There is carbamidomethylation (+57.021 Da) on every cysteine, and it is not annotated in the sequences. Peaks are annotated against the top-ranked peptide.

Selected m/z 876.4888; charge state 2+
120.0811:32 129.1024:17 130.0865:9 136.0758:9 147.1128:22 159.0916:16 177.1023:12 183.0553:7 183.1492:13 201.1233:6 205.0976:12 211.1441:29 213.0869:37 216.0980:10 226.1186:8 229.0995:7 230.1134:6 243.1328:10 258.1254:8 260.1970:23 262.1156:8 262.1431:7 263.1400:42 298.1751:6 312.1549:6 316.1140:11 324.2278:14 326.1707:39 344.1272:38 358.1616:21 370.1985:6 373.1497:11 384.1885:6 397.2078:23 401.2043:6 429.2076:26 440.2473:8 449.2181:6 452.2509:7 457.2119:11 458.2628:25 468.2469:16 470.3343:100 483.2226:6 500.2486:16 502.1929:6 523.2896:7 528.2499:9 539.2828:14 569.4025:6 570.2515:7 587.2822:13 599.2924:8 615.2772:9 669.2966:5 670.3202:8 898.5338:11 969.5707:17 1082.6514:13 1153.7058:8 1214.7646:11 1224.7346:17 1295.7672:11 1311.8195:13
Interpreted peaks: 147.11 -> y1+ +K; 260.20 -> y2+ +I; 470.33 -> y4+ +PL; 569.40 -> y5+ +V; 898.53 -> y8+ +NTN; 969.57 -> y9+ +A; 1082.65 -> y10+ +L; 1153.71 -> y11+ +A; 1224.73 -> y12+ +A; 1295.77 -> y13+ +A; 229.10 -> b2+ +MP; 344.13 -> b3+ +D; 457.21 -> b4+ +L; 528.25 -> b5+ +A; 599.29 -> b6+ +A; 670.32 -> b7+ +A; 129.10 -> y1-H2O+; 130.09 -> y1-NH3+; 324.23 -> int. PLI; 326.17 -> int. PDL; 397.21 -> int. PDLA; 429.21 -> int. NTNV; 468.25 -> int. PDLAA; 539.28 -> int. PDLAAA
Matches:
1. MPDLAAALANTNVPLIK (prob. 99%)
Chemical formula: C78H134N20O23S | Theoretical neutral mass: 1750.9651 Da | Bonds covered: 12 of 16 | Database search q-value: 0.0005 | Measured neutral mass: 1750.963 Da

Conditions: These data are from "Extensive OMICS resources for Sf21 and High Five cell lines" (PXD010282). The study covers Spodoptera frugiperda and Trichoplusia ni. Sample conditions: strain: Sf21; material: cells; extract: tryptic peptides, high pH reversed-phase prefractionated; method: MaxQuant Andromeda peak list, HCD FTMS. Proteins were subjected to digestion with trypsin. Charge deconvolution was applied to those fragments whose charge was readable.